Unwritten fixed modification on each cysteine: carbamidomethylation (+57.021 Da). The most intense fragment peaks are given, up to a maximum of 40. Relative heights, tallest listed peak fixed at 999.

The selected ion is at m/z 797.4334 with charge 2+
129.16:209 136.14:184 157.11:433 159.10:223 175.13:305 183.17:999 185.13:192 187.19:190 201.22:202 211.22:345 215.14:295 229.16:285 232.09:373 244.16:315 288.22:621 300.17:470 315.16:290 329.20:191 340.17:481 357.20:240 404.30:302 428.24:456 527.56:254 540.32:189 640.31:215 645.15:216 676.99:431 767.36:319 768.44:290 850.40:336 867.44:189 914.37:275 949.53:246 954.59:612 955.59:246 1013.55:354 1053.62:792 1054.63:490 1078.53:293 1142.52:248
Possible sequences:
- AIDAGIVSVEVHDLR, 99%
Molecular formula: C69H116N20O23
Calculated mass: 1592.8522 Da
Mass error: +0.0 ppm
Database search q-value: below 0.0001
Organism: Mycolicibacterium smegmatis
Interpreted peaks: 1053.62 = y9, 288.22 = y2, 954.59 = y8, 300.17 = b3, 428.24 = b5, 157.11 = a2 or y1-H2O, 175.13 = y1, 768.44 = y6, 527.56 = y9++, 640.31 = b7, 185.13 = b2, 540.32 = y4, 867.44 = y7

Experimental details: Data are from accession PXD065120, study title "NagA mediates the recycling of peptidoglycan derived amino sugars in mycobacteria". This one is from Mycolicibacterium smegmatis. Sample details: material: whole cells; medium: Middlebrook 7H9; time: mid-exponential phase (OD600 0.8); genotype: wild type. Proteins were proteolysed with trypsin. Instrument | Orbitrap Fusion. MS2 resolution: low (0.5 m/z tolerance).